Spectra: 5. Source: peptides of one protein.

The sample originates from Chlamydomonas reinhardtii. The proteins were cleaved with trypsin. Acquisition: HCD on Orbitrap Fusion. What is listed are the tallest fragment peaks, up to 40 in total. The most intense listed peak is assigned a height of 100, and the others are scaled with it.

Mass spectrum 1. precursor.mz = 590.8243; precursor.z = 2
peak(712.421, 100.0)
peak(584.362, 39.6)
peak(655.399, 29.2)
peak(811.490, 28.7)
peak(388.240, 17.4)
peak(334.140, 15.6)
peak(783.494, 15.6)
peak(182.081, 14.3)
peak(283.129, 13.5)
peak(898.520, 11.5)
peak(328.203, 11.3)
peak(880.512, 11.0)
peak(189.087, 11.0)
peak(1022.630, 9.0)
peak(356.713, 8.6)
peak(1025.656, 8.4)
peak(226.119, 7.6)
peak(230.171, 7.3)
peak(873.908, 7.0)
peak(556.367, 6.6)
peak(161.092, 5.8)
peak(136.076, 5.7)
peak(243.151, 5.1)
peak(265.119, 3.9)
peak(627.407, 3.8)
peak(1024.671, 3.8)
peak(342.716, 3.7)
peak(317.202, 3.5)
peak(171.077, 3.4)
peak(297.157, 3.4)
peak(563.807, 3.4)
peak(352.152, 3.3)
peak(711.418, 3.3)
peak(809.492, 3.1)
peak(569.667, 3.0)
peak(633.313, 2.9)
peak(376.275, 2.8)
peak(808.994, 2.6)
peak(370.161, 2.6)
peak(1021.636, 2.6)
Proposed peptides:
#1 (tmt)-SAPVAGVSTY (confident, 99%)
Labelled peaks:
136.076,immonium Y
161.092,internal-ST-28
171.077,internal-ST-18
182.081,y1
189.087,internal-ST
230.171,whole tag
265.119,y2-18
283.129,y2
317.202,b1
352.152,y3-18
370.161,y3
388.240,b2
556.367,a4
584.362,b4
627.407,a5
655.399,b5
712.421,b6
783.494,a7
811.490,b7
880.512,b8-18
898.520,b8

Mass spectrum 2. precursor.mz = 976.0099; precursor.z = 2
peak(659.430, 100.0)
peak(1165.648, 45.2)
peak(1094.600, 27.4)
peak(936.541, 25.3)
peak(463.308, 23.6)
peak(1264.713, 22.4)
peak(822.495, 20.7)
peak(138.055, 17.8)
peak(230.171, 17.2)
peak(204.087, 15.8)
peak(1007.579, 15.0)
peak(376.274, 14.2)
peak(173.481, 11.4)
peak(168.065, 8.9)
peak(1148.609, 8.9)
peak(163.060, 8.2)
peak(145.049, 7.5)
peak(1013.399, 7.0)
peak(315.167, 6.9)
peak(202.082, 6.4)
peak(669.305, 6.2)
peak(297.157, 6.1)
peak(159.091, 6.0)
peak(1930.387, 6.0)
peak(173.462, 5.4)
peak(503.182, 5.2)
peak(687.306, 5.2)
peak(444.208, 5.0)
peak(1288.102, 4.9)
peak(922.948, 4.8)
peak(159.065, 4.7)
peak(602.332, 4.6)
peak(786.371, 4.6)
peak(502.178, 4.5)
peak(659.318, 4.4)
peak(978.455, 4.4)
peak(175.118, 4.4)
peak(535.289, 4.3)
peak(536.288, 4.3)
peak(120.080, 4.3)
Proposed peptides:
#1 NSIEGWVASANYPVSK(tmt) (confident, 99%)
Labelled peaks:
159.091,immonium W
202.082,b2
230.171,whole tag
297.157,b3-18
315.167,b3
376.274,y1
444.208,b4
463.308,y2
659.318,a6
659.430,y4
669.305,b6-18
687.306,b6
786.371,b7
822.495,y5
936.541,y6
1007.579,y7
1094.600,y8
1148.609,y9-17
1165.648,y9
1264.713,y10

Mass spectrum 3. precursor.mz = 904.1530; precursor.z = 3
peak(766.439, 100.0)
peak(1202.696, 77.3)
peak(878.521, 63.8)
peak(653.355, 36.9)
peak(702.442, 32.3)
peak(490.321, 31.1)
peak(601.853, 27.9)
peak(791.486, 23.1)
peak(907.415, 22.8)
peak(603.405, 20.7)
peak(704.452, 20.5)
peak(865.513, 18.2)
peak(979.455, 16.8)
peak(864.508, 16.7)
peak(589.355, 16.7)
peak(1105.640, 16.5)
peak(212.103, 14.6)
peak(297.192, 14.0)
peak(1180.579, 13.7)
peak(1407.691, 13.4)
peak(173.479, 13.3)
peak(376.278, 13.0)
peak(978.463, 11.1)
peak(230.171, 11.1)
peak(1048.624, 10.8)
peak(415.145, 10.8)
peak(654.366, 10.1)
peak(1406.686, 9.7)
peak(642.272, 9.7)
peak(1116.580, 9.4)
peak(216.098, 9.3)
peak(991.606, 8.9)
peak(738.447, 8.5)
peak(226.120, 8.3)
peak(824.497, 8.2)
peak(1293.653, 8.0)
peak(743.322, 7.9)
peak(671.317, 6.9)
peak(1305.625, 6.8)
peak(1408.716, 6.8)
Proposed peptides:
#1 (tmt)-M(ox)LYIPSN(deam)DLNTPGGISSTLNK(tmt) (probable, 95%)
Labelled peaks:
212.103,internal-PGG
216.098,internal-NT
230.171,whole tag
376.278,y1
415.145,internal-PSN(deam)D
490.321,y2
589.355,b3-64
601.853,y10^2
603.405,y3
642.272,internal-PSN(deam)DLN
653.355,b3
702.442,b4-64
704.452,y4
738.447,a4
766.439,b4
791.486,y5
878.521,y6
991.606,y7
1048.624,y8
1105.640,y9
1116.580,b8-64
1180.579,b8
1202.696,y10
1293.653,b9

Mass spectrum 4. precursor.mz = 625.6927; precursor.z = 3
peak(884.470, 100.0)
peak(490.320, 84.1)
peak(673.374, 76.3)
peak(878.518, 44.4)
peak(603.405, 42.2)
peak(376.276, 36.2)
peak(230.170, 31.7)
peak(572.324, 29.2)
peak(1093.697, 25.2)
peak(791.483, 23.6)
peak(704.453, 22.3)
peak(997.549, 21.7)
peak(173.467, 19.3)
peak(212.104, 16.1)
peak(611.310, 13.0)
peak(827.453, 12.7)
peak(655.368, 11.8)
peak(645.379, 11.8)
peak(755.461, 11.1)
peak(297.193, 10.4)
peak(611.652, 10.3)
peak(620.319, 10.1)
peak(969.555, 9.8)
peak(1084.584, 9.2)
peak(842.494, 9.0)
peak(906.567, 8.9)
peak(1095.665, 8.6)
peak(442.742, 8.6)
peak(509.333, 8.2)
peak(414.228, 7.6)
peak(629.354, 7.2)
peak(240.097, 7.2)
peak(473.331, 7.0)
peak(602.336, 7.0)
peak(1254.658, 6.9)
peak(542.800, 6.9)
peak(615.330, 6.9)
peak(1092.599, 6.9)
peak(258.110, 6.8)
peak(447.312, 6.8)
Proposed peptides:
#1 (tmt)-DLNTPGGISSTLNK(tmt) (confident, 99%)
Labelled peaks:
212.104,internal-PGG
230.170,whole tag
376.276,y1
490.320,y2
572.324,b3
603.405,y3
645.379,a4
655.368,b4-18
673.374,b4
704.453,y4
791.483,y5
827.453,b6
878.518,y6
884.470,b7
969.555,a8
997.549,b8
1084.584,b9
1254.658,b11-18

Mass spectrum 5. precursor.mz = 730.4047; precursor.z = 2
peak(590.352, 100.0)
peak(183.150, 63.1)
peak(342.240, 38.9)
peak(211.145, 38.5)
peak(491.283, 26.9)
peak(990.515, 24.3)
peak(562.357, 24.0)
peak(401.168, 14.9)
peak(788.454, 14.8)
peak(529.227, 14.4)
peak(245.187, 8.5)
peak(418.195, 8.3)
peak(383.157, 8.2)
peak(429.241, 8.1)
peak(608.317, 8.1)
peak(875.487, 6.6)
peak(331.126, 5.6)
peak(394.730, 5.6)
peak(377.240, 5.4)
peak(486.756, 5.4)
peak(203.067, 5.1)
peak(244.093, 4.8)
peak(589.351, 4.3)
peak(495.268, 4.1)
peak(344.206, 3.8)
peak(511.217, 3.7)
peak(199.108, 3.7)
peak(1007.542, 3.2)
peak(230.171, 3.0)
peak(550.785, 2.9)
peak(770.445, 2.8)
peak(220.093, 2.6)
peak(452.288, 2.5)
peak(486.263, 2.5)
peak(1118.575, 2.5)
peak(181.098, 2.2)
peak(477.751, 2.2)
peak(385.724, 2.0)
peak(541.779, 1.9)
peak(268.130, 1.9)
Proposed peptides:
#1 (tmt)-FNVPTSDQPIL (confident, 99%)
Labelled peaks:
181.098,internal-PT-18
183.150,internal-PI-28
199.108,internal-PT
203.067,internal-SD
211.145,internal-PI
230.171,whole tag
244.093,internal-DQ
245.187,y2
331.126,internal-SDQ
342.240,y3
377.240,b1
401.168,internal-PTSD
452.288,y4-18
491.283,b2
529.227,internal-PTSDQ
562.357,a3
590.352,b3
770.445,b5-18
788.454,b5
875.487,b6
990.515,b7
1118.575,b8

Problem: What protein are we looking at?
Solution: Uncharacterized protein (CHLRE_07g321400v5, A0A2K3DJ22).